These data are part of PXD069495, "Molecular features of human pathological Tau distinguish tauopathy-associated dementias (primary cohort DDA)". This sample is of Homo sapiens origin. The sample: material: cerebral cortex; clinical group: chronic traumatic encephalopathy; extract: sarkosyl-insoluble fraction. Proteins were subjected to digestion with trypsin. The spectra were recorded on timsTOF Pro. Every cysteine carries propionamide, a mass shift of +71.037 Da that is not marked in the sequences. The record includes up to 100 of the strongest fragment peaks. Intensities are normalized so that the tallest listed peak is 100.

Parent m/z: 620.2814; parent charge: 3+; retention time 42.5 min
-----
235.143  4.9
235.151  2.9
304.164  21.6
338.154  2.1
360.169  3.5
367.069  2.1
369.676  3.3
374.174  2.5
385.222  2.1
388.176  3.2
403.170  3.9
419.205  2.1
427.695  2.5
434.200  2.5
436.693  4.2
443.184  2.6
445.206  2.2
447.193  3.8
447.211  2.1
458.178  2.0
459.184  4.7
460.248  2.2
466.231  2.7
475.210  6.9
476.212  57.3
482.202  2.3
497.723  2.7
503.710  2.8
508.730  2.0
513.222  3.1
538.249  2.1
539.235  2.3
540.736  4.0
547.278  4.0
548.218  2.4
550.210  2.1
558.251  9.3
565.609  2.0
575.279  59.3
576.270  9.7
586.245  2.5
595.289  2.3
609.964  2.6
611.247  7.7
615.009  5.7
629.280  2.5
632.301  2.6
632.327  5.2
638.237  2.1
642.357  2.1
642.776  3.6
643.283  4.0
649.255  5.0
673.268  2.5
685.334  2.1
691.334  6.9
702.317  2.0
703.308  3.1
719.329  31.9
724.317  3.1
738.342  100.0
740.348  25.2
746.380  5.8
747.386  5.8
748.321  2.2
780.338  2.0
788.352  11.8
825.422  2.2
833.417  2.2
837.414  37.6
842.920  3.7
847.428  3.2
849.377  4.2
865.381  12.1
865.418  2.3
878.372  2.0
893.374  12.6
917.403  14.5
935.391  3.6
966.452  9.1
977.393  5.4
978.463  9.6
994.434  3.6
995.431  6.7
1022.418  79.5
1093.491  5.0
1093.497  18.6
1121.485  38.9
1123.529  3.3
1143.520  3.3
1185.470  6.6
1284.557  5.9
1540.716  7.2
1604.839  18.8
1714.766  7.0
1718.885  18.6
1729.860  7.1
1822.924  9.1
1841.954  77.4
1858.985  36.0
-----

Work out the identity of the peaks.
304.164  y(2) +ER
476.212  y(4) +GD
575.279  y(5) +V
738.342  y(6) +Y
369.676  y(6)^2
837.414  y(7) +V
419.205  y(7)^2
966.452  y(8) +E
1540.716  y(12)
1714.766  y(13) +C
475.210  b(4)
719.329  b(6) +PF
360.169  b(6)^2
893.374  b(7) +C
447.193  b(7)^2
1022.418  b(8) +E
1121.485  b(9) +V
1284.557  b(10) +Y
642.776  b(10)^2
459.184  y(4)-17
558.251  y(5)-17
849.377  y(13)-17^2
458.178  b(4)-17
447.211  a(4)
691.334  a(6)
865.381  a(7)
1093.491  a(9)
388.176  internal GCR
548.218  internal PFCE
643.283  b(10)^2+i

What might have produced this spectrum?
SGCRPFCEVYVGDER 99%

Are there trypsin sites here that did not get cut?
Missed cleavages: none.